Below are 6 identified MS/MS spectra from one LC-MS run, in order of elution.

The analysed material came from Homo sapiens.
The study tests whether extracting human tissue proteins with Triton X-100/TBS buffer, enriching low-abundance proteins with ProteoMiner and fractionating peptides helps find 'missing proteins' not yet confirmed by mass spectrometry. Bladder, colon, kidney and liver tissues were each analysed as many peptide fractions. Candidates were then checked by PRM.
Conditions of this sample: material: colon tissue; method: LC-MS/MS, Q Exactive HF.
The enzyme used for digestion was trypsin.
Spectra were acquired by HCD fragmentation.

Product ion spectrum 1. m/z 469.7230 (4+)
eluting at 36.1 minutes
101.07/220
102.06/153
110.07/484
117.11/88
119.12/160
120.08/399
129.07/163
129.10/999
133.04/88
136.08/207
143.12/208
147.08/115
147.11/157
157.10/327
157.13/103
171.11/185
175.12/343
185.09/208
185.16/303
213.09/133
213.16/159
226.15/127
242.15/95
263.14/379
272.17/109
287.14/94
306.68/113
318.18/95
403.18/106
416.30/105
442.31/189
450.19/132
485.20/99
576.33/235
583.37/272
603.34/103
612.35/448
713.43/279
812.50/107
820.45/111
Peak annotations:
- y1+, 147.11
- y3+, 416.30
- y4+, 576.33
- y6+, 820.45
- b2+, 185.09
- b9++, 485.20
- y1-H2O+, 129.10
- a2+, 157.10
- imm. Q, 101.07
- imm. E, 102.06
- imm. H, 110.07
- imm. F, 120.08
- imm. C(cam), 133.04
Assignment: SPSSQETHDSPFC(cam)LRK
Est. probability: 90%
Molecular formula: C78H122N24O28S; Error: +2.5 ppm; Matched intensity: 43%; Backbone bonds with an ion: 6 of 15

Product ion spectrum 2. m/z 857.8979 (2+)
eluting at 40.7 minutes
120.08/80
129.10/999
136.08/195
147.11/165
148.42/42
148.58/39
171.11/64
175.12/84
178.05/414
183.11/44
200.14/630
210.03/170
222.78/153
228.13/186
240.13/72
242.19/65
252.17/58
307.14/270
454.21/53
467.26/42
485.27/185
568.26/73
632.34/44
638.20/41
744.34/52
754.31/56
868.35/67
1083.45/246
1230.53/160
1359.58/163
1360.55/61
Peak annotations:
- y1+, 147.11
- y2+, 307.14
- y3+, 454.21
- y4+, 568.26
- y6+, 754.31
- y7+, 868.35
- y9+, 1083.45
- y10+, 1230.53
- y11+, 1359.58
- y12++, 744.34
- b2+, 228.13
- b4+, 485.27
- b5+, 632.34
- y1-H2O+, 129.10
- b4-H2O+, 467.26
- a2+, 200.14
- int LK, 242.19
- imm. F, 120.08
Assignment: NLKEFSQNGENFC(cam)K
Est. probability: 99%
Molecular formula: C73H111N21O25S; Error: +1.9 ppm; Matched intensity: 71%; Backbone bonds with an ion: 10 of 13

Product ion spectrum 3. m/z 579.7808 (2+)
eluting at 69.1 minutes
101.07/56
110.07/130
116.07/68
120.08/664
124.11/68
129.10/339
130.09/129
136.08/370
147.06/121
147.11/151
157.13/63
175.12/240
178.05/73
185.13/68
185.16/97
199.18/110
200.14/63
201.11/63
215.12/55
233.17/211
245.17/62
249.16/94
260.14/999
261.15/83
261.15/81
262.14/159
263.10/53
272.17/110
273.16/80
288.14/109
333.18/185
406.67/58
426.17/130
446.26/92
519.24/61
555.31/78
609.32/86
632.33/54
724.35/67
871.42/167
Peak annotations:
- y1+, 147.11
- y2+, 262.14
- y3+, 333.18
- y4+, 446.26
- y5+, 609.32
- y6+, 724.35
- y7+, 871.42
- b2+, 288.14
- y1-H2O+, 129.10
- y1-NH3+, 130.09
- y4-NH3++, 215.12
- a1+, 147.06
- a2+, 260.14
- int LA-CO, 157.13
- int LA, 185.13
- int FD, 263.10
- int FDY, 426.17
- imm. F, 120.08
- imm. Y, 136.08
Assignment: (carb)-MLFDYLADK
Est. probability: 99%
Molecular formula: C53H79N11O16S; Error: +3.8 ppm; Matched intensity: 67%; Backbone bonds with an ion: 7 of 8

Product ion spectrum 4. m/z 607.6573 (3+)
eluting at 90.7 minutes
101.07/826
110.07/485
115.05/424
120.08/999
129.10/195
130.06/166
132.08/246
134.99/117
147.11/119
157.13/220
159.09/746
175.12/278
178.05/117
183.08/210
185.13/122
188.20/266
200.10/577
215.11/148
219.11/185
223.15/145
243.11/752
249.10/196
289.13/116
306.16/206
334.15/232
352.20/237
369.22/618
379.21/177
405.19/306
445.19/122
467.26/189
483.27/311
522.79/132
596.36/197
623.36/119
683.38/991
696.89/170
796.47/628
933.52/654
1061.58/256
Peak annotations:
- y1+, 175.12
- y3+, 369.22
- y4+, 483.27
- y6+, 683.38
- y7+, 796.47
- y8+, 933.52
- y8++, 467.26
- y9+, 1061.58
- y11++, 623.36
- y12++, 696.89
- b1+, 115.05
- b2+, 243.11
- y3-NH3+, 352.20
- y9-NH3++, 522.79
- a2+, 215.11
- int AI-CO, 157.13
- int AI, 185.13
- int FA, 219.11
- int WF-CO, 306.16
- int WF, 334.15
- int IQH, 379.21
- int WFA, 405.19
- imm. Q, 101.07
- imm. H, 110.07
- imm. F, 120.08
- imm. W, 159.09
Assignment: (carb)-AQWFAIQHISLNPPR
Est. probability: 99%
Molecular formula: C84H125N25O21; Error: +1.0 ppm; Matched intensity: 79%; Backbone bonds with an ion: 11 of 14

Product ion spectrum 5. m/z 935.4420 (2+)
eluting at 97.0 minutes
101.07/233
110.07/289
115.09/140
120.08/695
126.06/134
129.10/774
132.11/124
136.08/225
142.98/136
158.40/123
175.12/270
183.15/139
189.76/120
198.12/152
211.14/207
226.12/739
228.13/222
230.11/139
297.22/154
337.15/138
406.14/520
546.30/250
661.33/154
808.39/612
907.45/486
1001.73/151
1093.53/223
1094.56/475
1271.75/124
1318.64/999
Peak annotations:
- y1+, 175.12
- y5+, 546.30
- y6+, 661.33
- y7+, 808.39
- y8+, 907.45
- y9+, 1093.53
- y11+, 1318.64
- int QP-CO, 198.12
- int QP, 226.12
- int VQ, 228.13
- imm. Q, 101.07
- imm. F, 120.08
- imm. Y, 136.08
Assignment: C(cam)YVQPQWVFDSVNAR as its M+1 isotope
Est. probability: 90%
Molecular formula: C84H121N23O24S; Matched intensity: 58%; Backbone bonds with an ion: 7 of 14

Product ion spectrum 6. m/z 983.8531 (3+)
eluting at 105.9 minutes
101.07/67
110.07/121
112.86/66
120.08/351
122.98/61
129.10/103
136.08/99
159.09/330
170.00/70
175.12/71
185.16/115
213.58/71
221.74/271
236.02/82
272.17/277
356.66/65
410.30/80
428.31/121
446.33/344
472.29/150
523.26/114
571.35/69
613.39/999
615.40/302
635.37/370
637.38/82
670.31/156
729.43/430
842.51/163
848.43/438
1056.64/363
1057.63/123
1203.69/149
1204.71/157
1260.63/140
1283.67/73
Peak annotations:
- y1+, 175.12
- y2+, 272.17
- y4+, 472.29
- y5+, 571.35
- y7+, 729.43
- y8+, 842.51
- y10+, 1056.64
- y11+, 1203.69
- b5+, 523.26
- b8+, 848.43
- b12+, 1260.63
- imm. Q, 101.07
- imm. H, 110.07
- imm. F, 120.08
- imm. W, 159.09
Assignment: VTGQHPEVPPAFWNNAFTLLSAVSLPR as its M+1 isotope
Est. probability: 90%
Molecular formula: C137H206N36O37; Matched intensity: 46%; Backbone bonds with an ion: 11 of 26